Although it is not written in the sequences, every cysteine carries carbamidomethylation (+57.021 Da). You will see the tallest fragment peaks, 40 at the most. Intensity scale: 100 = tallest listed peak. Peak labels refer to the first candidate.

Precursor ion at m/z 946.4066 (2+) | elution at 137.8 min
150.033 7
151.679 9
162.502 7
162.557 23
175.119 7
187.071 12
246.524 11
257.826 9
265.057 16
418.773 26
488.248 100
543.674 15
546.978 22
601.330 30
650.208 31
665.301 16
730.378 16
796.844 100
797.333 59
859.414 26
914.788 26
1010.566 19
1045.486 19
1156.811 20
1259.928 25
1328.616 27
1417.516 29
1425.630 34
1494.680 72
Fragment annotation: 488.248 = y4, 796.844 = y13^2, 1494.680 = y13-H3PO4, 601.330 = y5, 1328.616 = y11, 859.414 = y7, 1045.486 = y8, 730.378 = y6, 265.057 = internal PS[Phospho], 187.071 = b2, 175.119 = y1
Suggested sequence: DALPS[Phospho]PGEWEELPSER
Estimated confidence: confident
Other candidates: none
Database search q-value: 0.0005
Protein match: Nuclear receptor coactivator 7-like isoform X2 (LOC113120555, A0A6P6RLN6)
Residues whose order the peaks leave open: D1-A2, P4-S5, P6-E8, P13-E15

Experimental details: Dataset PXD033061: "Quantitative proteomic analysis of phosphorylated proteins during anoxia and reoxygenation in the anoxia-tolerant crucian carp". The sample originates from Carassius carassius. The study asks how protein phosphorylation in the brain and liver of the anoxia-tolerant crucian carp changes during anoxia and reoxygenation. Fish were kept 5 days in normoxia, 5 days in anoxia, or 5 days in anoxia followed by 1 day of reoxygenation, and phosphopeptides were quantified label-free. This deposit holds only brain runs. Experimental condition: material: brain; extract: phosphopeptides (TiO2 enrichment). The peptides result from digestion with trypsin. What were the spectra measured on? Q Exactive.